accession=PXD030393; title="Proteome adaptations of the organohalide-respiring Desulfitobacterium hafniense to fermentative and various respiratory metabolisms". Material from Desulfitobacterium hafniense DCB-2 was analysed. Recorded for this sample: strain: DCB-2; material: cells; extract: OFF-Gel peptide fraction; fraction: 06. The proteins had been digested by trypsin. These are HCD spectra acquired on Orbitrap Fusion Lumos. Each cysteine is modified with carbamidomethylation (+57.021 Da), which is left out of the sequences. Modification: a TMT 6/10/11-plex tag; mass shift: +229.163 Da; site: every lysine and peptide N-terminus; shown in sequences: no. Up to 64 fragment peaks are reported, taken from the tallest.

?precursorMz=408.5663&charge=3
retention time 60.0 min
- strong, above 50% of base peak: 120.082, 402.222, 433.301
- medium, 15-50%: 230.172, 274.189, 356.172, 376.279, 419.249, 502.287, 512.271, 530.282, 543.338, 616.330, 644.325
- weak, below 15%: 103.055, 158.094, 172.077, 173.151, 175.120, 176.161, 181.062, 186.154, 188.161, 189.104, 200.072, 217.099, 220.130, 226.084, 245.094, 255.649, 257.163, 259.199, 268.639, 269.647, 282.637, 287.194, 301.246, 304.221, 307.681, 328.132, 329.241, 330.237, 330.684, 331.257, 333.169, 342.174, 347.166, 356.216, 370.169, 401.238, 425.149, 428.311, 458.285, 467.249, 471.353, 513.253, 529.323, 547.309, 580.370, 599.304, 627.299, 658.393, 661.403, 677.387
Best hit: GDQNFGK [0.98]
Mods: only the fixed ones
Chemical formula: C48[13C]8H88N12[15N]2O16
Precursor error: +4.8 ppm
Cleavages seen: 6 of 6
Taxon: Desulfitobacterium hafniense
Neutral mass: 1222.677 Da
Stretches of unproven order: none
Fragment annotation: {"y2+": 433.301, "b2+": 402.222, "Imm-F": 120.082, "y1+": 376.279, "b3+": 530.282, "b4+": 644.325, "whole tag": 230.172, "a4+": 616.330, "b3-H2O+": 512.271, "a3+": 502.287, "b1+": 287.194, "y3+": 580.370, "y4-NH3+": 677.387, "b4-NH3+": 627.299, "a1+": 259.199, "b3-NH3+": 513.253}